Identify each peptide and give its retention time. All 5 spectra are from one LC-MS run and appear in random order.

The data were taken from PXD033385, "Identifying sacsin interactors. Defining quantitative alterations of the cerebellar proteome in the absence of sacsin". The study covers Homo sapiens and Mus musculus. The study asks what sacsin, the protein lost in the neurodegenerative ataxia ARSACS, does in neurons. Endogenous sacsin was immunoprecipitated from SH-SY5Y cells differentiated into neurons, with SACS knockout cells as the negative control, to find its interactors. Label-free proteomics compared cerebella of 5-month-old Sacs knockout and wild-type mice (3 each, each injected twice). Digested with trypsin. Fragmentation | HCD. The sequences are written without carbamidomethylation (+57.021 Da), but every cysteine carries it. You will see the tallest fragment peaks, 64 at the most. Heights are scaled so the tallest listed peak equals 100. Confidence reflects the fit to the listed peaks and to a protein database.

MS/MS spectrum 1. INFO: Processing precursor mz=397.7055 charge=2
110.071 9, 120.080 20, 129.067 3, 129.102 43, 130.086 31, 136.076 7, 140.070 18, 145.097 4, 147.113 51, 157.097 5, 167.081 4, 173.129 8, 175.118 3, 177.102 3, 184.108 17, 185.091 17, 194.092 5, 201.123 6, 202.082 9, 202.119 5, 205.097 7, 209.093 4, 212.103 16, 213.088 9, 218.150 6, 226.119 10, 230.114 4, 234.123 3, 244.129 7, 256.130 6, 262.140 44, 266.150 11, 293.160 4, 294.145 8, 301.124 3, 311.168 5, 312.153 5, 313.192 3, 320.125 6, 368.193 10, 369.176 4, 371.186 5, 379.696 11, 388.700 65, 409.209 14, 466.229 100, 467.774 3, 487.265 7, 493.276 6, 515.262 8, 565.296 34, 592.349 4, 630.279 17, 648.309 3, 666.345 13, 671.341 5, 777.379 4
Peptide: QTVGFDK
Certainty: 99%
Fragment matches: 466.229 = y4+, 388.700 = prec-H2O++, 147.113 = y1+, 262.140 = y2+, 129.102 = y1-H2O+, 565.296 = y5+, 130.086 = y1-NH3+, 120.080 = imm F, 212.103 = b2-H2O+, 409.209 = y3+, 666.345 = y6+, 368.193 = b4-H2O+, 213.088 = b2-NH3+, 515.262 = b5-H2O+, 173.129 = internal-TV-CO, 244.129 = y2-H2O+, 205.097 = internal-GF, 201.123 = internal-TV, 320.125 = internal-GFD, 202.119 = a2+, 157.097 = internal-VG, 311.168 = b3-H2O+, 312.153 = b3-NH3+, 230.114 = b2+, 369.176 = b4-NH3+, 177.102 = internal-GF-CO
Elution time: 19.7 minutes

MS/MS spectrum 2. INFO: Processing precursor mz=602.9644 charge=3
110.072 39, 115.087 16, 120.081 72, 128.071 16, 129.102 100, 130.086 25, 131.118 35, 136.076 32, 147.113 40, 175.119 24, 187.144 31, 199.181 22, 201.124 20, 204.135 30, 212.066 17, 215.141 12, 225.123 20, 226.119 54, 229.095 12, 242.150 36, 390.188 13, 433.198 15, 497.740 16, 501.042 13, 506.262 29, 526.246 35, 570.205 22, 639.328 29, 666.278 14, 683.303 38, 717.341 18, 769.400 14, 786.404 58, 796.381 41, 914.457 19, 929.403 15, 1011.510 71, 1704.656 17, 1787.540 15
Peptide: CHGNTLLPQFLGMYR
Certainty: 99%
Fragment matches: 120.081 = imm F, 1011.510 = y8+, 786.404 = y6+, 226.119 = internal-PQ, 796.381 = b7+, 110.072 = imm H, 683.303 = b6+, 526.246 = y4+, 136.076 = imm Y, 187.144 = internal-TL-CO, 639.328 = y5+, 506.262 = y8++, 175.119 = y1+, 570.205 = b5+, 914.457 = y7+, 497.740 = y8-NH3++, 666.278 = b6-NH3+, 215.141 = internal-TL
Elution time: 64.6 minutes

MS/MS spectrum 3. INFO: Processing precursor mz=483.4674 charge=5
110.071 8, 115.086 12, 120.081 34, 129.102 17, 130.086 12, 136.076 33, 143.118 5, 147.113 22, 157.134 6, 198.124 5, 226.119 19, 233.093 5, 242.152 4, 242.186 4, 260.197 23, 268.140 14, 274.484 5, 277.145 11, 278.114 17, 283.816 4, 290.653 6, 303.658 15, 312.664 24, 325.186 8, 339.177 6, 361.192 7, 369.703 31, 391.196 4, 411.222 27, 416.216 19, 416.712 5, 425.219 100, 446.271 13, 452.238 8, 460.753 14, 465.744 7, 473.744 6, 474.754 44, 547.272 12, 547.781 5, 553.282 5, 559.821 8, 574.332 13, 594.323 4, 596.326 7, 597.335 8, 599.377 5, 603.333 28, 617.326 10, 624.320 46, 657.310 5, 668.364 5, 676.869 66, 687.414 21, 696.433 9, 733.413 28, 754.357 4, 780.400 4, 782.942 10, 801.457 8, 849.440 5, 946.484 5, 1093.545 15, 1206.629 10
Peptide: RASHTAPQVLFSHREPPLELK
Certainty: 99%
Fragment matches: 425.219 = b8++, 676.869 = y11++, 624.320 = b6+, 474.754 = b9++, 120.081 = imm F, 733.413 = y12++, 603.333 = y10++, 312.664 = b6++, 260.197 = y2+, 147.113 = y1+, 226.119 = internal-PQ, 416.216 = b8-H2O++, 129.102 = y1-H2O+, 303.658 = b6-H2O++, 268.140 = b5-H2O++, 130.086 = y1-NH3+, 277.145 = b5++, 782.942 = y13++, 696.433 = y6+, 559.821 = y9++, 597.335 = y15+++, 325.186 = internal-PQV, 452.238 = b4+, 110.071 = imm H, 596.326 = a6+, 361.192 = b7++, 465.744 = b9-H2O++, 599.377 = y5+, 553.282 = b5+, 416.712 = b8-NH3++, 849.440 = b8+, 198.124 = internal-PQ-CO, 668.364 = y11-NH3++, 283.816 = b8+++, 594.323 = y10-H2O++, 242.186 = y2-H2O+
Apparently also in the isolation window: YNLQSALR/2 at m/z 482.76, with 278.114 = b2+, 391.196 = b3+, 446.271 = y4+, 574.332 = y5+, 687.414 = y6+, 801.457 = y7+
Elution time: 35.9 minutes

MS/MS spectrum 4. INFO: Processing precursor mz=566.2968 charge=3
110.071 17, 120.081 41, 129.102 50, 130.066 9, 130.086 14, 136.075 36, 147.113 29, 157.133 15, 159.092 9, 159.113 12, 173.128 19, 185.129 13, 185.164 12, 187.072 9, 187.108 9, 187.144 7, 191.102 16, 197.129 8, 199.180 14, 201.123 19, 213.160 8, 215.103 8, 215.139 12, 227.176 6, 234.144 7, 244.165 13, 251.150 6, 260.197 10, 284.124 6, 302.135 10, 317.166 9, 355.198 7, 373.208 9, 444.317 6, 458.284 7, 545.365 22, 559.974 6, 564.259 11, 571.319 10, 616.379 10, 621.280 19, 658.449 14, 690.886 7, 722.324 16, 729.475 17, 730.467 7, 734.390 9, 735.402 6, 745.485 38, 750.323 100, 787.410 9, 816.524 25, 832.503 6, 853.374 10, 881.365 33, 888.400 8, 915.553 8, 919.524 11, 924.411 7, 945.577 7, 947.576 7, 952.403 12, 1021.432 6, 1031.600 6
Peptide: RMFEGEMASLTAILK
Certainty: 99%
Fragment matches: 750.323 = b6+, 129.102 = y1-H2O+, 120.081 = imm F, 745.485 = y7+, 881.365 = b7+, 147.113 = y1+, 816.524 = y8+, 545.365 = y5+, 621.280 = b5+, 201.123 = internal-SL, 173.128 = internal-SL-CO, 722.324 = a6+, 157.133 = internal-AI-CO, 199.180 = internal-IL-CO, 130.086 = y1-NH3+, 658.449 = y6+, 185.129 = internal-AI, 952.403 = b8+, 215.139 = internal-LT, 564.259 = b4+, 853.374 = a7+, 302.135 = b5-H2O++, 260.197 = y2+, 373.208 = internal-ASLT, 187.072 = internal-EG, 197.129 = internal-LT-H2O, 924.411 = a8+, 187.144 = y3++, 227.176 = internal-IL, 1021.432 = b9-H2O+, 444.317 = y4+
Elution time: 69.7 minutes

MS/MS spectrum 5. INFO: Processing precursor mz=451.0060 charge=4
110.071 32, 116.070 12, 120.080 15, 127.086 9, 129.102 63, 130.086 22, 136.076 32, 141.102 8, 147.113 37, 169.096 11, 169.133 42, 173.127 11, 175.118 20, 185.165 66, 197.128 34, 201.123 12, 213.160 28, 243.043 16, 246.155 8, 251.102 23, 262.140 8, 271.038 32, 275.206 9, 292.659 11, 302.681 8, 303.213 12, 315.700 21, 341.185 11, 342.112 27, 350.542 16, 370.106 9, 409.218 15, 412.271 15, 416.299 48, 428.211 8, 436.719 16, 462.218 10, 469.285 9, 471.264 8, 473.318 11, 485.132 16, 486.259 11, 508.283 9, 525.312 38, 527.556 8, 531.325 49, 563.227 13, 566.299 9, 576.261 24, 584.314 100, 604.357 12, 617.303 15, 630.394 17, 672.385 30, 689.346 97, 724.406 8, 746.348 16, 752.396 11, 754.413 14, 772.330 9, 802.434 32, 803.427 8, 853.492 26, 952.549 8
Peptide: ARLAGDPAPVVNDIHKK
Certainty: 99%
Fragment matches: 584.314 = b6+, 129.102 = y1-H2O+, 525.312 = y9++, 147.113 = y1+, 110.071 = imm H, 853.492 = y7+, 130.086 = y1-NH3+, 350.542 = y9+++, 412.271 = b4+, 754.413 = y6+, 292.659 = b6++, 341.185 = b7++, 752.396 = b8+, 566.299 = b6-H2O+, 469.285 = b5+, 275.206 = y2+, 952.549 = y8+, 428.211 = internal-VVND, 724.406 = a8+
Apparently also in the isolation window: LRSEMEMGLRK/3 at m/z 450.57, with 303.213 = y2+, 416.299 = y3+, 473.318 = y4+, 604.357 = y5+, 617.303 = b5+, 746.348 = b6+
Elution time: 22.8 minutes